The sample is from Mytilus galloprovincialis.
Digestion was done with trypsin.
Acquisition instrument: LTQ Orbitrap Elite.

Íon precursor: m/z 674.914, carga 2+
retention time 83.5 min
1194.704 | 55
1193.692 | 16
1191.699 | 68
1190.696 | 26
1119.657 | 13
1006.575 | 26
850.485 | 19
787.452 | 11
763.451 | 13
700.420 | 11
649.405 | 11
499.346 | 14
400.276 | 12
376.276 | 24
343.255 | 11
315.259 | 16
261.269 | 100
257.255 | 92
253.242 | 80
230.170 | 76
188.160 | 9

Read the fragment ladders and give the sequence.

The precursor appears at m/z 674.914 with charge 2+; its neutral mass is 1347.813 Da.

For the y series, read from the C-terminus and start from water plus a proton (19.018):
y1 376.276: +357.258 = K(+229.16)
y? 649.405: +273.129 = a gap that fits C(+57.02) + L/I, or S + W (order open)
y? 763.451: +114.046 = N
y? 850.485: +87.034 = S
y? 1006.575: +156.090 = a gap that fits R, or G + V (order open)
Remaining mass between the last y ion and MH+: 342.25 = L/I with the terminal +229.16

b ions: N-terminus first, starting mass one proton (1.007):
b1 343.255: +342.248 = L/I with the terminal +229.16
b2 400.276: +57.021 = G
b3 499.346: +99.070 = V
b5 700.420: +201.074 = a gap that fits N + S (order open)
b6 787.452: +87.032 = S
Remainder from the last b ion to MH+ minus water: 543.36 = unidentified residues

The complement of y 376.276 lies 186.10 from b 787.452: a gap that fits S + V (order open)

What the steps support is (tmt)-LGVSNS<gap 186.10>K(tmt); they leave the rest open. Each L may be isoleucine.

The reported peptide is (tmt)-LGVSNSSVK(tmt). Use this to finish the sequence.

SV accounts for the 186.10 gap (calc. 186.100).
Its calculated mass is 1347.813 Da, and the precursor gives 1347.813.

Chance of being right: 0.99
Marked peaks:
  230.170 cleaved tag
  1006.575 y8
  376.276 y1
  850.485 y6
  315.259 a1
  499.346 b3
  763.451 y5
  400.276 b2
  649.405 y4
  343.255 b1
  787.452 b6
  700.420 b5